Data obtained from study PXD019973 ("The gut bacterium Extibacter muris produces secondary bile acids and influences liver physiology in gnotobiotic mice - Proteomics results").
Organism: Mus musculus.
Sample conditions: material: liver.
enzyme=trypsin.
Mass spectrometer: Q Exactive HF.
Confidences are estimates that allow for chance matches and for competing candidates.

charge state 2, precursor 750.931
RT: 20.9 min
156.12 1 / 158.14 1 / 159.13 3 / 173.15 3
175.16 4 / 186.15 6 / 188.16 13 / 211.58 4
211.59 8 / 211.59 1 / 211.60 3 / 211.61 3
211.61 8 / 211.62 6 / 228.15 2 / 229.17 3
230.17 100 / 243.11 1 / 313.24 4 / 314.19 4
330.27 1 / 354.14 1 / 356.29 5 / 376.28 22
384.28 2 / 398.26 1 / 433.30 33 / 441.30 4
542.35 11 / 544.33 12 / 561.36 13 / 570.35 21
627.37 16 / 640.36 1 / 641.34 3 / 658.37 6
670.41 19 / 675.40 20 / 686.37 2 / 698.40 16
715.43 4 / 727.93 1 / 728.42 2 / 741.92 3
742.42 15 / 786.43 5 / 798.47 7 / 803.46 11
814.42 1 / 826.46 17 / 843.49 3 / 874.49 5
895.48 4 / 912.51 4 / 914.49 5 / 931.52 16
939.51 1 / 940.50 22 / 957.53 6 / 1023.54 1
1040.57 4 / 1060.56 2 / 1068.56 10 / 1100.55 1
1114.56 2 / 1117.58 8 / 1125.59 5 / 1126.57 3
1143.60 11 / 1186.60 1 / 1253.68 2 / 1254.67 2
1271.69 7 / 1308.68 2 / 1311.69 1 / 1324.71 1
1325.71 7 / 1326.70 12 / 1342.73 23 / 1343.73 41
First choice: (tmt)-KGEGPQNQGK(tmt)
How sure: low
Could also be: K(tmt)GEGPQNQGK(tmt) (very low)
Same sequence; the site is what is uncertain.
Source protein: Ribosome-binding protein 1 (Rrbp1, Q99PL5)
Taxon: Mus musculus
Measured neutral mass: 1499.847 Da
Fragment matches, taking the likeliest candidate:
tag ion: 230.17
a1: 330.27
y1: 376.28
b2-17: 398.26
y2: 433.30
b3: 544.33
y3: 561.36
y4-17: 658.37
a5: 670.41
y4: 675.40
b5: 698.40
precursor-18^2+: 741.92
precursor-17^2+: 742.42
y5-17: 786.43
a6: 798.47
y5: 803.46
b6: 826.46
a7: 912.51
b7: 940.50
y7: 957.53
a8: 1040.57
b8: 1068.56
b9: 1125.59
y9-17: 1126.57
y9: 1143.60